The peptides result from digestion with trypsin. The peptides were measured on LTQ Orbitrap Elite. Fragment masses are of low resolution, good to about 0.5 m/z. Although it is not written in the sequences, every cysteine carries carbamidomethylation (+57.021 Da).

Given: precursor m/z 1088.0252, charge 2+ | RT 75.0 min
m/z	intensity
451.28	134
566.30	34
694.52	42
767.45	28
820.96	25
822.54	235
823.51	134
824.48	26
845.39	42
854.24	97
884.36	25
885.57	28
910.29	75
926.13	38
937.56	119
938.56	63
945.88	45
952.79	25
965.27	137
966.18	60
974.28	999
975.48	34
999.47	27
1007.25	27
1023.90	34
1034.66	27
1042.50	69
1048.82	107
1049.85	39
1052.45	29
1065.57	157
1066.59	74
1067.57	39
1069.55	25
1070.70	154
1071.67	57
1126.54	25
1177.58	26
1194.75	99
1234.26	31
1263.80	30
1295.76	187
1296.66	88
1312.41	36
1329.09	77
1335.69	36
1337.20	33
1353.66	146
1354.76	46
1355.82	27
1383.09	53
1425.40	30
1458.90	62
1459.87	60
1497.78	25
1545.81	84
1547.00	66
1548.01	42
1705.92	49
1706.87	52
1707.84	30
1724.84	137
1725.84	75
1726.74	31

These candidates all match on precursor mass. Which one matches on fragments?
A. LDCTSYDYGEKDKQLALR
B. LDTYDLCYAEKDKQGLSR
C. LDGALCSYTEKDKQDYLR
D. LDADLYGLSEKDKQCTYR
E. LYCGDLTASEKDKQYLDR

Best fit: C
b and y ions that find a matching peak: 1 for A, 2 for B, 16 for C, 3 for D and 8 for E.

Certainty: 0.99
Explained peaks: 451.28 y3, 566.30 y4, 694.52 y5, 822.54 y6, 823.51 y6 13C, 937.56 y7, 938.56 y7 13C, 965.27 y16-H2O^2+, 974.28 y16^2+, 1065.57 y8, 1066.59 y8 13C, 1177.58 y9-NH3, 1194.75 y9, 1295.76 y10, 1296.66 y10 13C, 1335.69 b12-H2O, 1353.66 b12, 1354.76 b12 13C, 1458.90 y11, 1459.87 y11 13C, 1545.81 y12, 1547.00 y12 13C, 1705.92 y13, 1724.84 b15, 1725.84 b15 13C